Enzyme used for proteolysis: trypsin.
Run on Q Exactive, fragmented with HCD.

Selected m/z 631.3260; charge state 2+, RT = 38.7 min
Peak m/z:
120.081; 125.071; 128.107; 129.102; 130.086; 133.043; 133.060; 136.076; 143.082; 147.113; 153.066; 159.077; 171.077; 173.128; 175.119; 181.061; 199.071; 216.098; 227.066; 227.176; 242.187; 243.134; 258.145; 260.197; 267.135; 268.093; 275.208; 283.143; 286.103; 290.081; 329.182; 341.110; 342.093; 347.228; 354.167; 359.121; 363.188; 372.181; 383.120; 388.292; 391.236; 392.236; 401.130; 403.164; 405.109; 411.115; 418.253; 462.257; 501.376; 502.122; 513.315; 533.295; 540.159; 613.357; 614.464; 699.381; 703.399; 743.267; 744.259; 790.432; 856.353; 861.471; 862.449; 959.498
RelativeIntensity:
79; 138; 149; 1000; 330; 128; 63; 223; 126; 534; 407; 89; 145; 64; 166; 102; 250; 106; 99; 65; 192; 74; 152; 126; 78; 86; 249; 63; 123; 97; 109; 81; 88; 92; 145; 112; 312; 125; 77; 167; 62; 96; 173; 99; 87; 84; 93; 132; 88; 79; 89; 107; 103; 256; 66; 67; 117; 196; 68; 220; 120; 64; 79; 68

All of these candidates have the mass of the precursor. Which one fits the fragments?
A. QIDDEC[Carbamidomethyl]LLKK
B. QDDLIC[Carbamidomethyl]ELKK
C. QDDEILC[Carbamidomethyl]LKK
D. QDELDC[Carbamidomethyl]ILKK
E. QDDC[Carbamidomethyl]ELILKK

The answer is QDDC[Carbamidomethyl]ELILKK, option E. The matched b and y ions number 4 for A, 4 for B, 4 for C, 4 for D and 6 for E.

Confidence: 0.99
Assignments: y1-H2O+ = 129.102; y1+ = 147.113; y1-NH3+ = 130.086; y2+ = 275.208; b6-H2O+ = 743.267; y3+ = 388.292; immonium C(cam) = 133.043; b7-H2O+ = 856.353; b3+ = 359.121; a2+ = 216.098; b2-NH3+ = 227.066; int C[Carbamidomethyl]EL = 403.164; b3-NH3+ = 342.093; y4+ = 501.376; int DC[Carbamidomethyl]E = 405.109; b3-H2O+ = 341.110; b4-NH3+ = 502.122; b6-NH3+ = 744.259; y5+ = 614.464